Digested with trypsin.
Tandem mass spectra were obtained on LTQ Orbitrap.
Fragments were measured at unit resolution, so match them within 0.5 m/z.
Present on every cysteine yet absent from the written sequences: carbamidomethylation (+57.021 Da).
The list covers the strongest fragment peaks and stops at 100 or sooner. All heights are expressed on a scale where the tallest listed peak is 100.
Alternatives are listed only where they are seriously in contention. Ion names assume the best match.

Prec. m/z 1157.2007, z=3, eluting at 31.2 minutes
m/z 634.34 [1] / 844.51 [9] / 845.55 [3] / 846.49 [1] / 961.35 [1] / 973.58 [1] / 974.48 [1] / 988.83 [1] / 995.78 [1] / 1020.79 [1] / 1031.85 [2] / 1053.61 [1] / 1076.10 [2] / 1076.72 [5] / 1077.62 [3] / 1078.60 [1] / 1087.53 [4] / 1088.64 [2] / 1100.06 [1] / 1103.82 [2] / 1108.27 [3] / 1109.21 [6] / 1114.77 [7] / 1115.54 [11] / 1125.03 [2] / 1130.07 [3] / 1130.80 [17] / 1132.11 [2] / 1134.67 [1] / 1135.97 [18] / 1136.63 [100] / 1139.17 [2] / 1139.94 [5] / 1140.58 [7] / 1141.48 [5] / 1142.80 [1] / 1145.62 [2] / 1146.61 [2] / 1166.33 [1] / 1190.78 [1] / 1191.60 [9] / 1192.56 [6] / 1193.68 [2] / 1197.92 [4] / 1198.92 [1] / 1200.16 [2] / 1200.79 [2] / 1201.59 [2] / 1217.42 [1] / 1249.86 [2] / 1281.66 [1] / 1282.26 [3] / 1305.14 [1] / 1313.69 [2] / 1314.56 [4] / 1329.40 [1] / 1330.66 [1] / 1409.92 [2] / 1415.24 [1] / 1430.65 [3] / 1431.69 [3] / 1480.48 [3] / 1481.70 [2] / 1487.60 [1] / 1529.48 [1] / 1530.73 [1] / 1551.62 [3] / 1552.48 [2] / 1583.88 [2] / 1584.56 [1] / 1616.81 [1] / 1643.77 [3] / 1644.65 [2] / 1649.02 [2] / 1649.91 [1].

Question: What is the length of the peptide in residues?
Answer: The peptide has 30 residues.

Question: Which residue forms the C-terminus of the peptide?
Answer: It is arginine (R).

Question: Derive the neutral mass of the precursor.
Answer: By the relation M = (m/z − 1.00728) × 3, M is 3468.580 Da.

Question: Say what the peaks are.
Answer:
* 844.51 = y(7)
* 1087.53 = y(9) +NE
* 1200.79 = y(10) +L
* 1430.65 = y(12) +TE
* 1643.77 = y(14) +NV
* 1139.94 = y(20)++
* 1191.60 = b(10)
* 1480.48 = b(13) +M(+15.99)AA
* 1551.62 = b(14) +A
* 1135.97 = b(20)++
* 845.55 = y(7) 13C
* 1088.64 = y(9) 13C
* 1192.56 = b(10) 13C
* 1201.59 = y(10) 13C
* 1431.69 = y(12) 13C
* 1552.48 = b(14) 13C
* 1644.65 = y(14) 13C

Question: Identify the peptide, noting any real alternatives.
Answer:
1) LAEQAERYDDM(+15.99)AAAM(+15.99)KNVTELNEPLSNEER: 99%

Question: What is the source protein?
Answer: 14-3-3 protein gamma (Ywhag, P61982), residues 13 to 42.

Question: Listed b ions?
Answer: b10, b13, b14 and b20.

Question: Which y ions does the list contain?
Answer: y7, y9, y10, y12, y14 and y20.